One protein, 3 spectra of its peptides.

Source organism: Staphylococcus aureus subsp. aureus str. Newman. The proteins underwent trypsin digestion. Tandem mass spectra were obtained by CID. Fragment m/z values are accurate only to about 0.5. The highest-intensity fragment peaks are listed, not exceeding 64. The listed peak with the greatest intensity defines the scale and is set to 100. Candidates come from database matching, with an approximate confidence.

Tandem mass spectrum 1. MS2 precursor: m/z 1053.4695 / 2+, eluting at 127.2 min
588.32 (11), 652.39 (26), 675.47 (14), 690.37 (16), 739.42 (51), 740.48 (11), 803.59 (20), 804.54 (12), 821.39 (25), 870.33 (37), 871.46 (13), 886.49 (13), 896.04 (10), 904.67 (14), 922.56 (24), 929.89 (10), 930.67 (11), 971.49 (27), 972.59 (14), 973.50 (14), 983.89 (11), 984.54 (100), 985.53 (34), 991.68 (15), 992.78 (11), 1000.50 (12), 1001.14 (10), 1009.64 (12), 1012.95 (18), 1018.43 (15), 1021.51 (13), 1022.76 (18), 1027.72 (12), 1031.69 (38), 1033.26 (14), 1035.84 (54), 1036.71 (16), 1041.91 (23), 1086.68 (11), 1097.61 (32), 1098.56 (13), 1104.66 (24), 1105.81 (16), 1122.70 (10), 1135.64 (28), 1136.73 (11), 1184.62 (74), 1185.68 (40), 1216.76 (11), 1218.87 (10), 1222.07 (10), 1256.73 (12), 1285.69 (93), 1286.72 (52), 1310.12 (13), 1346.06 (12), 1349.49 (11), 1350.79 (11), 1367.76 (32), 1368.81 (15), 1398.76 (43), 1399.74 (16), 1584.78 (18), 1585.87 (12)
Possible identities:
- TFASDWLTSLNMSSENM(ox)R, probability 99%
Peak assignments: 652.39 y5 | 690.37 b6-H2O | 739.42 y6 | 740.48 y6 iso1 | 821.39 b7 | 870.33 y7 | 871.46 y7 iso1 | 922.56 b8 | 984.54 y8 | 985.53 y8 iso1 | 1009.64 b9 | 1097.61 y9 | 1098.56 y9 iso1 | 1104.66 b10-H2O | 1105.81 b10-H2O iso1 | 1122.70 b10 | 1184.62 y10 | 1185.68 y10 iso1 | 1285.69 y11 | 1286.72 y11 iso1 | 1350.79 b12-NH3 | 1367.76 b12 | 1368.81 b12 iso1 | 1398.76 y12 | 1399.74 y12 iso1 | 1584.78 y13 | 1585.87 y13 iso1

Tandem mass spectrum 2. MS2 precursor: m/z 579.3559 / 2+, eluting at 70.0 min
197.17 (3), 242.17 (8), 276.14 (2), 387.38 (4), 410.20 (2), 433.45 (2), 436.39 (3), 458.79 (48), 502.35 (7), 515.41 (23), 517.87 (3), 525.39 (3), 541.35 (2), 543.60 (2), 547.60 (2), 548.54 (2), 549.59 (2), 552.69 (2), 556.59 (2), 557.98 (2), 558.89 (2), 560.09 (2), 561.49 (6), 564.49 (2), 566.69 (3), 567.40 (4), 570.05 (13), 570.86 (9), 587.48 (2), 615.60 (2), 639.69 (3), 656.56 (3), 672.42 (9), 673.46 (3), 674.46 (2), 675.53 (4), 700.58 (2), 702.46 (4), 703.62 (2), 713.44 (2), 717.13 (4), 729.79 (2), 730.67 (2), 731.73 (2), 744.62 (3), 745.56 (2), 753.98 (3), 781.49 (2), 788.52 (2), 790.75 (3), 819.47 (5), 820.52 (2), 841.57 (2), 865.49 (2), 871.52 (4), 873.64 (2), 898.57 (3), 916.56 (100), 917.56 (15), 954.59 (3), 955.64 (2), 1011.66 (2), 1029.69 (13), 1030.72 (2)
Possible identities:
- KLPFGIGQIGK, probability 99%
Peak assignments: 242.17 b2 | 458.79 y9^2+ | 502.35 y5 | 515.41 y10^2+ | 525.39 b5-H2O | 570.05 p-H2O^2+ | 656.56 b6 | 672.42 y7 | 673.46 y7 iso1 | 713.44 b7 | 819.47 y8 | 820.52 y8 iso1 | 898.57 y9-H2O | 916.56 y9 | 917.56 y9 iso1 | 954.59 b9 | 955.64 b9 iso1 | 1011.66 b10 | 1029.69 y10 | 1030.72 y10 iso1

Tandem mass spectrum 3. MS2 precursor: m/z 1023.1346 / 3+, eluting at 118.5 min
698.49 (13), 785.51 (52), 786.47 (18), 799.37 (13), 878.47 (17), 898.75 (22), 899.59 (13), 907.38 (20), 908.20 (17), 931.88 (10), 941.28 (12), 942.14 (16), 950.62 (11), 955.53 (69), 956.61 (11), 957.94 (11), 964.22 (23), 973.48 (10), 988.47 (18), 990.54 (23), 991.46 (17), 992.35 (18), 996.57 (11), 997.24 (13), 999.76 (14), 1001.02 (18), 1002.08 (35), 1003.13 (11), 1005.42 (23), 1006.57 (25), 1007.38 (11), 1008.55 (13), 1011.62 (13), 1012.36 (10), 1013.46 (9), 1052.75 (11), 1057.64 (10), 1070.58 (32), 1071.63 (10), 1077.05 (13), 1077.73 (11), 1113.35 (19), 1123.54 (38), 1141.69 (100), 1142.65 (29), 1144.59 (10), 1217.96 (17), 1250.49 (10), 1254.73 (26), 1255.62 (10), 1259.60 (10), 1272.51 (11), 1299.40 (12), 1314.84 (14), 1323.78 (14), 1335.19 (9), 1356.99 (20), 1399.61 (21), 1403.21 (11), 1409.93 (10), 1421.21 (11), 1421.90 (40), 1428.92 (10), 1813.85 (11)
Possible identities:
- LIEDYM(ox)QDVKGDENFIADGLSFEQM(ox)K, probability 99%
Peak assignments: 698.49 y5 | 785.51 y6 | 786.47 y6 iso1 | 907.38 b15^2+ | 955.53 y8 | 956.61 y8 iso1 | 964.22 b16^2+ or y17-H2O^2+ | 990.54 b17-H2O^2+ | 996.57 a8 | 999.76 b17^2+ | 1006.57 b8-H2O | 1007.38 b8-H2O iso1 | 1070.58 y9 | 1071.63 y9 iso1 | 1123.54 b9 | 1141.69 y10 | 1142.65 y10 iso1 | 1217.96 y21^2+ | 1254.73 y11 | 1255.62 y11 iso1 | 1299.40 y22^2+ | 1314.84 b23-H2O^2+ | 1323.78 b23^2+ | 1356.99 y23^2+ | 1421.21 y24^2+ | 1813.85 b15

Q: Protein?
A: Glycine--tRNA ligase (glyQS, A6QHA8).

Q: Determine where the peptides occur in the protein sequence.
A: LIEDYMQDVKGDENFIADGLSFEQMK (102-127), KLPFGIGQIGK (193-203), TFASDWLTSLNMSSENMR (244-261).

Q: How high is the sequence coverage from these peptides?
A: Residues covered: 55; residues in the protein: 463; coverage: 12%.